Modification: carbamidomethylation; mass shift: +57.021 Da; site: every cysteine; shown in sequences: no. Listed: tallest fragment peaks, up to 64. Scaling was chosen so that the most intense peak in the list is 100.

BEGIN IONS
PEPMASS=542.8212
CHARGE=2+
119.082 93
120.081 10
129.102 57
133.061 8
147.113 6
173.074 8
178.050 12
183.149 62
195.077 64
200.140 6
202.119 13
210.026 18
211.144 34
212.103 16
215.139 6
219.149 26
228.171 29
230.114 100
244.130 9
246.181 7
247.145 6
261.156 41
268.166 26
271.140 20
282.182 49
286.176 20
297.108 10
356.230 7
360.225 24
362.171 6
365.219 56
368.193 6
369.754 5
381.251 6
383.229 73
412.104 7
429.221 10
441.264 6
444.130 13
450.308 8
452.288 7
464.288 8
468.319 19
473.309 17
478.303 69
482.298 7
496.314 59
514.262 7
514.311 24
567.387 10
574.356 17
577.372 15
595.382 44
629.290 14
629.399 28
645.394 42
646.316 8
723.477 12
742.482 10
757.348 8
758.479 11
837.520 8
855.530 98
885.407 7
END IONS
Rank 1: TQPIATIVKN
Est. probability: 0.99
Mods: none; Chemical formula: C48H85N13O15; Calculated mass: 1083.6288 Da; Error: -0.9 ppm; Explained intensity: 44%; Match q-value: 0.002; Specificity: one end was not made by the enzyme; Residues whose order the peaks leave open: T1-Q2
Interpreted peaks: 230.11 b2; 855.53 y8; 383.23 internal PIAT; 496.31 internal PIATI; 282.18 internal PIA; 595.38 internal PIATIV; 645.39 y6; 261.16 y2; 268.17 internal IAT-H2O; 360.23 y3; 286.18 internal IAT; 574.36 y5; 473.31 y4; 212.10 b2-H2O; 202.12 a2; 758.48 y7; 244.13 y2-NH3; 837.52 y8-H2O; 133.06 y1

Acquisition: Sample species: Caenorhabditis elegans. Experimental condition: strain: syp-4::ha(ie29); gfp::cosa-1(meIs8); genotype: HA-tagged SYP-4, GFP-tagged COSA-1; material: meiotic nuclei from germline; time: young adult (48 hours after L1); medium: peptone-enriched nematode growth medium with E. coli OP50; treatment: bait: anti-HA antibody (SYP-4::HA); extract: anti-HA immunoprecipitation, in-gel digestion. Digest: chymotrypsin.